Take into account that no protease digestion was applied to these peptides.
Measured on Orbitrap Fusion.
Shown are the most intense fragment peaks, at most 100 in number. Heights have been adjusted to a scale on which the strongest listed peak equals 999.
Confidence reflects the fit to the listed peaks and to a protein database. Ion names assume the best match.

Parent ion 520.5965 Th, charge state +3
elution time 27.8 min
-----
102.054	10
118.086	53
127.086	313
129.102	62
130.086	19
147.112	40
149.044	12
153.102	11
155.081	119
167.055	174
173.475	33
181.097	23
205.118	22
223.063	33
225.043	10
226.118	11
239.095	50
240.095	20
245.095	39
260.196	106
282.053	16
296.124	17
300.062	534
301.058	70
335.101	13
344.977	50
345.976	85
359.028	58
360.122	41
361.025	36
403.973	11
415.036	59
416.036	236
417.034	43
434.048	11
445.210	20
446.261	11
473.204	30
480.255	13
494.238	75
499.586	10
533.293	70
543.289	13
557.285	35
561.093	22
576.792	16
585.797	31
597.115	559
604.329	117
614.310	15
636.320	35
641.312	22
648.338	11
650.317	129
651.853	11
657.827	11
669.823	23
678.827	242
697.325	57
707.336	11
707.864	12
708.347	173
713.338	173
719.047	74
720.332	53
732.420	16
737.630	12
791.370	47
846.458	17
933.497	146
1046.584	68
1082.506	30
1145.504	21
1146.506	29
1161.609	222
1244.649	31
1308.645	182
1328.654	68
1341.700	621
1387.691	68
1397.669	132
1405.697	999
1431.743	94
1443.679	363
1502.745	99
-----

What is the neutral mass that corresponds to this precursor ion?
Applying (m/z − 1.00728) × 3 yields 1558.768 Da.

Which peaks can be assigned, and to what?
147.112  y1+ +K
260.196  y2+ +I
446.261  y4+ +GE
533.293  y5+ +S
604.329  y6+ +A
732.420  y7+ +K
933.497  y9+ +SN
1046.584  y10+ +I
1161.609  y11+ +D
1308.645  y12+ +M(+15.99)
1405.697  y13+ +P
1502.745  y14+ +P
155.081  b2+ +GP
707.336  b14++
129.102  y1-H2O+
130.086  y1-NH3+
1244.649  y12-CH4SO+
1341.700  y13-CH4SO+
1387.691  y13-H2O+
650.317  b7-CH4SO+
127.086  a2+
360.122  internal PM(+15.99)D
473.204  internal PM(+15.99)DI
102.054  immonium E

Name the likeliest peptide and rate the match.
GPPM(+15.99)DISNKASGEIK, very strong, 99%

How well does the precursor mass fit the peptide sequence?
Calculation gives m/z 520.5960, hence an error of +1.0 ppm.

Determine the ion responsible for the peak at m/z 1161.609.
The ion at m/z 1161.609 is y11+, corresponding to the last 11 residues (DISNKASGEIK), charge 1+.

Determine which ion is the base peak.
What appears at m/z 1405.697 is y13+, namely the last 13 residues (PMDISNKASGEIK), charge 1+.

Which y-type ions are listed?
y1, y2, y4, y5, y6, y7, y9, y10, y11, y12, y13 and y14.